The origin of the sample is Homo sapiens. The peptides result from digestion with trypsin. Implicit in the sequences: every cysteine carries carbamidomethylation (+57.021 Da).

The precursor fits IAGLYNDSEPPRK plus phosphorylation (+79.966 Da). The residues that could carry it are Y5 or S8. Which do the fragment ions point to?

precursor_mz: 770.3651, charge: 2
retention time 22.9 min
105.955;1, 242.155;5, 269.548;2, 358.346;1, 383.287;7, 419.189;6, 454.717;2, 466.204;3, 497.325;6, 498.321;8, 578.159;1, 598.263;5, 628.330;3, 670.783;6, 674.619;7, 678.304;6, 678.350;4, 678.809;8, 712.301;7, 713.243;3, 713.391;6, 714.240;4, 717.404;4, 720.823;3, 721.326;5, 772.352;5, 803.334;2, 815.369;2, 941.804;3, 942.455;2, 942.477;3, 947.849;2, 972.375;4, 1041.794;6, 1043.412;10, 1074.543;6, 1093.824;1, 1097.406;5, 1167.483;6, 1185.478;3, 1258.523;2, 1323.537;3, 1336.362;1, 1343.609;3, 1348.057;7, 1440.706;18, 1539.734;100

The site is Y5, and the peptide is written IAGLY[Phospho]NDSEPPRK. Supporting ion data: b5 at 598.263, b6 at 712.301 and y6 at 713.391. Fit: Y5, not S8.

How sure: very high
Annotation: 497.33 (y4) | 598.26 (b5) | 678.30 (y11++) | 678.81 (y11++ iso1) | 712.30 (b6) | 713.39 (y6) | 942.46 (y8) | 1043.41 (b9) | 1167.48 (y9-H2O) | 1185.48 (y9)